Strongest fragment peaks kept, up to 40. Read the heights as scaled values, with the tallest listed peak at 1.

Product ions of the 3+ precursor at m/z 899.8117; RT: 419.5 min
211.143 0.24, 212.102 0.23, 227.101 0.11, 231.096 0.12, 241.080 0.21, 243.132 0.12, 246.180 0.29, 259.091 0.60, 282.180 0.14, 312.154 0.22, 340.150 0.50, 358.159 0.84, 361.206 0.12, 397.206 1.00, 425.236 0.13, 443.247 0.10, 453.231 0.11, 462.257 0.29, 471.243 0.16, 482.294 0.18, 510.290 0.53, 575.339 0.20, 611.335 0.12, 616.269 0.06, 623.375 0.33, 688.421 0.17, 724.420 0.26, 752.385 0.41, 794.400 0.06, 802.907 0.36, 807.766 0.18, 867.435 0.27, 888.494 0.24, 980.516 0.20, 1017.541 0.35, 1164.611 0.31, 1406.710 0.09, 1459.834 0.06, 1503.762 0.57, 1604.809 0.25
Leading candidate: EEVIPLADIITPNQFEAEILTDVK 99%
Elemental formula: C122H197N27O41
Monoisotopic mass: 2696.4160 Da
Precursor error: -1.0 ppm
Protein match: Pyridoxal kinase (TRIADDRAFT_25994, B3RX60)
Order taken from the database: P5-D8, N13-Q14, A17-E18, V23-K24
Fragment ions: 211.143: internal IP; 212.102: internal PN; 231.096: a_2; 241.080: b_2-H2O; 243.132: internal EI; 246.180: y_2; 259.091: b_2; 282.180: internal PLA; 340.150: b_3-H2O; 358.159: b_3; 361.206: y_3; 397.206: internal PLAD; 443.247: a_4; 453.231: b_4-H2O; 462.257: y_4; 471.243: b_4; 510.290: internal PLADI; 575.339: y_5; 616.269: internal PNQFE; 623.375: internal PLADII; 688.421: y_6; 752.385: y_13++; 794.400: y_14-NH3++; 802.907: y_14++; 867.435: b_8; 888.494: y_8; 980.516: b_9; 1017.541: y_9; 1164.611: y_10; 1406.710: y_12; 1503.762: y_13; 1604.809: y_14

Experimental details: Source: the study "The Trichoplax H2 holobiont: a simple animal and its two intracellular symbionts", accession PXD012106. The sample was obtained from Trichoplax sp. H2. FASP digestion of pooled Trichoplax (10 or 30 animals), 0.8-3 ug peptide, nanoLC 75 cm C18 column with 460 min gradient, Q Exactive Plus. For digestion, trypsin was used. MS/MS fragmentation: HCD.